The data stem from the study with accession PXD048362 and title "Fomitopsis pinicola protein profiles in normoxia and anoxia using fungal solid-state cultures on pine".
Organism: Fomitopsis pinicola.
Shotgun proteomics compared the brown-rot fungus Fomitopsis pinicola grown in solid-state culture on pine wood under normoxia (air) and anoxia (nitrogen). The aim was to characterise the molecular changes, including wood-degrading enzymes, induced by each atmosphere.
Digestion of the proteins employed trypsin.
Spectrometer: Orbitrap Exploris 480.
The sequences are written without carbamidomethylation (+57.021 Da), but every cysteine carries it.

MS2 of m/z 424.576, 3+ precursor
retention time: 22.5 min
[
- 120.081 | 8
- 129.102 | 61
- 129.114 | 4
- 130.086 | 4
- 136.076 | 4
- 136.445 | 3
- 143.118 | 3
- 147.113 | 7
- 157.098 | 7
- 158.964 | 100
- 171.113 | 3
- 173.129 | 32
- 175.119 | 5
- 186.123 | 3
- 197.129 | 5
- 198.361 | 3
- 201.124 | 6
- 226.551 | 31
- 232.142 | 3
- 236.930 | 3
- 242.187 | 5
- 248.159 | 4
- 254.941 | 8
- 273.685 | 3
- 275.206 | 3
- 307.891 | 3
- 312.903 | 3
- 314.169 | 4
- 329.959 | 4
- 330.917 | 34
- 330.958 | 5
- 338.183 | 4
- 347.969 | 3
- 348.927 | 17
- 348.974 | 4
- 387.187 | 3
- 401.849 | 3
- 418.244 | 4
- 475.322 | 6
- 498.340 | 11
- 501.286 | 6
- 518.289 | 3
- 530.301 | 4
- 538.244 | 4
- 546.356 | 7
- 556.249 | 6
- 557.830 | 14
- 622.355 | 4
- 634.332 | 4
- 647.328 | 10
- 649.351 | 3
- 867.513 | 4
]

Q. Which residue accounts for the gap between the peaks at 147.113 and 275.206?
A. They sit 128.093 apart, and that matches lysine (K) (residue mass 128.095).

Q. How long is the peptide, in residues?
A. It has 12 residues.

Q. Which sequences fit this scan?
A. SLHMSVAASLKK (confidence 99%)

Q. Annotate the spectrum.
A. 129.10 = y1-H2O, 173.13 = a2, 147.11 = y1, 546.36 = y5, 475.32 = y4, 556.25 = b5, 201.12 = b2, 538.24 = b5-H2O, 338.18 = b3, 130.09 = y1-NH3, 275.21 = y2, 273.69 = y5(2+)

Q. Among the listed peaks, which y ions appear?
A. y1, y2, y4 and y5.

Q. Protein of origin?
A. NADP-dependent oxidoreductase domain-containing protein (FOMPIDRAFT_1023018, S8EAD7, Fomitopsis schrenkii), residues 128 to 139.

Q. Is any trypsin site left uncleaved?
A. Uncut after K11; total 1.